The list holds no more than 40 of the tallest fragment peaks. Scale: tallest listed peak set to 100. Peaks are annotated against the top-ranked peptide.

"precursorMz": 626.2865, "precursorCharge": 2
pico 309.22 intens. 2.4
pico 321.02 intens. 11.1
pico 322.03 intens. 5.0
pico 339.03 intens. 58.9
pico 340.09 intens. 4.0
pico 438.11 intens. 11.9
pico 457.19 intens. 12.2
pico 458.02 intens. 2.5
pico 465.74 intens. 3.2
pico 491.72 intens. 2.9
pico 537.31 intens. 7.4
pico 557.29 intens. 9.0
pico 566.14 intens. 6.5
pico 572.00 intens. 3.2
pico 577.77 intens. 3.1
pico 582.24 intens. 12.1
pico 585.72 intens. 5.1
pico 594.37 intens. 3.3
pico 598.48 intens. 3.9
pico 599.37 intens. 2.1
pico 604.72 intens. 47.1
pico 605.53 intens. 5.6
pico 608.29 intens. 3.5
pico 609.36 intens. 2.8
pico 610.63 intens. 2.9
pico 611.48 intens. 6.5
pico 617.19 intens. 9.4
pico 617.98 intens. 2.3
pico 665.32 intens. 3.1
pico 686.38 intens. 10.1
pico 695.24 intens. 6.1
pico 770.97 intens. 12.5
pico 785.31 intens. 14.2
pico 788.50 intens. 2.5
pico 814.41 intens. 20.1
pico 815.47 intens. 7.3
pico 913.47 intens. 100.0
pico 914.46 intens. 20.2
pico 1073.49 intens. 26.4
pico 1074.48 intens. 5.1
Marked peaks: {"321.02": "y2-H2O", "339.03": "y2", "438.11": "y3", "557.29": "b3", "566.14": "y4", "617.19": "prec-H2O^2+", "686.38": "b4", "695.24": "y5", "814.41": "b5", "815.47": "b5 13C", "913.47": "b6", "914.46": "b6 13C", "1073.49": "b7", "1074.48": "b7 13C"}
Possible peptides:
* [TMT6plex]-NNVEQVC[Carbamidomethyl]C[Carbamidomethyl], confident
PTMs: a TMT 6/10/11-plex tag on the N-terminus, carbamidomethylation on C7 and carbamidomethylation on C8
Chemical formula: C46[13C]4H83N14[15N]O18S2
Calculated monoisotopic mass: 1250.5586 Da
Intensity explained: 63%
Bond coverage: 5 of 7
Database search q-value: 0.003

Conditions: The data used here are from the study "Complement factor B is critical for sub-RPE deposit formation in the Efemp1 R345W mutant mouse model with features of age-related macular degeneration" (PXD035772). Sample origin: Mus musculus. Proteolytic enzyme: trypsin. Recorded with CID fragmentation (instrument: Orbitrap Fusion Lumos). Fragment masses are of low resolution, good to about 0.5 m/z.